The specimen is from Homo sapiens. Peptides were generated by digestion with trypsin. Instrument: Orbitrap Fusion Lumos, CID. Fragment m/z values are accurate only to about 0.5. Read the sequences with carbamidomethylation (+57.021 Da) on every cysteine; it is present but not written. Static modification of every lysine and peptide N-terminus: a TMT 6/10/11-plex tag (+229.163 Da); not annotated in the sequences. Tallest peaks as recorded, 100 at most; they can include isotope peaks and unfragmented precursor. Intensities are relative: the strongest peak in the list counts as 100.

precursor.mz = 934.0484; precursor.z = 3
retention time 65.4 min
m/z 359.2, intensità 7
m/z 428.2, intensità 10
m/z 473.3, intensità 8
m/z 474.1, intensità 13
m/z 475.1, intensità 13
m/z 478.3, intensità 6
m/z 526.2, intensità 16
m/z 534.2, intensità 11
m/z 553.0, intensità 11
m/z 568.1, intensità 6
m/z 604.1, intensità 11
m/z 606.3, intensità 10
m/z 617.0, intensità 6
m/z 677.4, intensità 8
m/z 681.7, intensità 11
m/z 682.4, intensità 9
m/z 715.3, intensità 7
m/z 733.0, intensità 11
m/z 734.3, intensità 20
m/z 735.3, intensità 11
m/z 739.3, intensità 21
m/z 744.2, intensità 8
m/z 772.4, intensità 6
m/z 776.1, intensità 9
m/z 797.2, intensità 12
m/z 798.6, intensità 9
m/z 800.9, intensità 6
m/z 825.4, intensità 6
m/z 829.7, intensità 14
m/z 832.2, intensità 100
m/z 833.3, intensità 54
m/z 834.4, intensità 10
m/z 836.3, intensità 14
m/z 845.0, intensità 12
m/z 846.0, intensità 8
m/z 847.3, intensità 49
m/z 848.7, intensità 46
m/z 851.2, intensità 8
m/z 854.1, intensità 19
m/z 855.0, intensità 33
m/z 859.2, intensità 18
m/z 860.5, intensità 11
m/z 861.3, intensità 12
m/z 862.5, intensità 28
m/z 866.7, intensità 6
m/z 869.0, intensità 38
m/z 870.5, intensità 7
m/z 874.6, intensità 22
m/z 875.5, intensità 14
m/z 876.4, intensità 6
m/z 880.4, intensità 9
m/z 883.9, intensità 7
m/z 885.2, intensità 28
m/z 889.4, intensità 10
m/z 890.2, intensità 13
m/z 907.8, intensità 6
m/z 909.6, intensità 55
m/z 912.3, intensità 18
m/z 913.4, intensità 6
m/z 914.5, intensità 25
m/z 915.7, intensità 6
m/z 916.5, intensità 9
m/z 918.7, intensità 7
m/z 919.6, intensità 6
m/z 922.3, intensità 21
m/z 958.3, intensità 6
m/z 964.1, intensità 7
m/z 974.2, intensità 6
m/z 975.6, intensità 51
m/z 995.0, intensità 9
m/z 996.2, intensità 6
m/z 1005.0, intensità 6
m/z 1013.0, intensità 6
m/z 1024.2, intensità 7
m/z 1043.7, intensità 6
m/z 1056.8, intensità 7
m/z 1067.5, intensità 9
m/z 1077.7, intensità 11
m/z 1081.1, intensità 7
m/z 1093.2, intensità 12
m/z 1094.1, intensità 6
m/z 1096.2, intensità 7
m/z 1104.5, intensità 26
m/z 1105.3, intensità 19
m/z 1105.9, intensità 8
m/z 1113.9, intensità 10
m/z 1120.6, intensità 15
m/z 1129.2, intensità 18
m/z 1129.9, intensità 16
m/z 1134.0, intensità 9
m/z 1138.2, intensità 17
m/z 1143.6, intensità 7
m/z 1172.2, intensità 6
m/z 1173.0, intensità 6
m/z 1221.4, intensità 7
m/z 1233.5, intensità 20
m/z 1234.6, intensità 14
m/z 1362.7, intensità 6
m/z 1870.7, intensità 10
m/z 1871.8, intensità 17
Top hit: TFQQIQEEEDDDYPGSYS[Phospho]PQD
Estimated confidence: 95%
Close rivals: none close
Mods: phosphorylation on S18 | Formula: C114[13C]4H168N26[15N]O50P | Calculated mass: 2799.1276 Da | Matched intensity: 36% | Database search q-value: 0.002 | Organism: Homo sapiens | Termini: one end was not made by the enzyme | Residues whose order the peaks leave open: T1-F2, I5-E7, D12-Y13, S16-Y17, P19-D21
Ion assignments: 359.2 (y3), 428.2 (y4-H3PO4), 478.3 (b2), 526.2 (y4), 606.3 (b3), 734.3 (b4), 739.3 (b10²⁺), 776.1 (y6), 797.2 (b11²⁺), 832.2 (y8-H3PO4), 833.3 (y7), 834.4 (y7 isotope), 847.3 (b5 or b19³⁺), 912.3 (y8-H2O), 913.4 (y8-H2O isotope), 975.6 (b6 or b14-H2O²⁺), 1013.0 (b15²⁺), 1104.5 (b7), 1129.2 (b17-H2O²⁺), 1138.2 (b17²⁺), 1233.5 (b8), 1234.6 (b8 isotope), 1362.7 (b9), 1870.7 (b13)